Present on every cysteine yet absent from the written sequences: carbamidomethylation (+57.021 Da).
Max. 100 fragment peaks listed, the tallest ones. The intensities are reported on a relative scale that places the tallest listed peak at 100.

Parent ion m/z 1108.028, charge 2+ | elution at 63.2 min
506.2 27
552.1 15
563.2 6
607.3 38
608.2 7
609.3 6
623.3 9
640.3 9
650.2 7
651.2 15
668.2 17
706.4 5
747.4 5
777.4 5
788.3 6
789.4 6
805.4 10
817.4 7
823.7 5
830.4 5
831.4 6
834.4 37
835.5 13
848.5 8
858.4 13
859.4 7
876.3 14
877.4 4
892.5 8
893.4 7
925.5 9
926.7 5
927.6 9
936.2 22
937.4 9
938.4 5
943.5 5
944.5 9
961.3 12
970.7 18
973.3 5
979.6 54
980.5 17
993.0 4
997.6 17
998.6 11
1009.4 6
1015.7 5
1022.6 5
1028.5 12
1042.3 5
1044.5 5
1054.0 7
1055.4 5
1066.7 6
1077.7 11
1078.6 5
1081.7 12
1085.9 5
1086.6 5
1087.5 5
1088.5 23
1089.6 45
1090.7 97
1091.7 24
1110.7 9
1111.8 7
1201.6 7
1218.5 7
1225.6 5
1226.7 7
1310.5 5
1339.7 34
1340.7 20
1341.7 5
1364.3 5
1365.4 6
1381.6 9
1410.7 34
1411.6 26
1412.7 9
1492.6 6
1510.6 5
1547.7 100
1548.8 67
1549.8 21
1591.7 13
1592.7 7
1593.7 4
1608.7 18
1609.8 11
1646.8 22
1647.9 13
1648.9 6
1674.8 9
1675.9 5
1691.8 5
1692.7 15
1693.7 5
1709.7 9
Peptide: CPSSHVHANDIYQVTPAYR 0.90
Molecular formula: C96H143N29O30S
Intensity explained: 60%
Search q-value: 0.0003
Protein: Tubulointerstitial nephritis antigen like 1 (TINAGL1, A0A8C0P6B8)
Position in protein: 327-345
Organism: Canis lupus
What each peak is:
- 506.2: y4
- 552.1: b5-NH3
- 607.3: y5
- 608.2: y5 iso1
- 640.3: a6
- 650.2: b6-H2O
- 651.2: b6-NH3
- 668.2: b6
- 706.4: y6
- 777.4: a7
- 805.4: b7
- 817.4: y7-NH3
- 834.4: y7
- 835.5: y7 iso1
- 858.4: b8-H2O
- 859.4: b8-H2O iso1
- 876.3: b8
- 877.4: b8 iso1
- 892.5: y15++
- 936.2: y16++
- 973.3: b9-NH3
- 979.6: y17++
- 997.6: y8
- 998.6: y8 iso1
- 1028.5: y18++
- 1087.5: b10-H2O
- 1218.5: b11
- 1225.6: y10
- 1339.7: y11
- 1340.7: y11 iso1
- 1381.6: b12
- 1410.7: y12
- 1411.6: y12 iso1
- 1492.6: b13-NH3
- 1547.7: y13
- 1548.8: y13 iso1
- 1591.7: b14-NH3
- 1592.7: b14-NH3 iso1
- 1608.7: b14
- 1609.8: b14 iso1
- 1646.8: y14
- 1647.9: y14 iso1
- 1691.8: b15-H2O
- 1692.7: b15-NH3
- 1693.7: b15-NH3 iso1
- 1709.7: b15

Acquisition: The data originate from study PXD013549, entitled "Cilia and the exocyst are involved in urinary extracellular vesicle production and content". Sample origin: Canis lupus familiaris. Proteolysis: trypsin. The measurements were made on LTQ Orbitrap Elite. Fragments were measured at unit resolution, so match them within 0.5 m/z.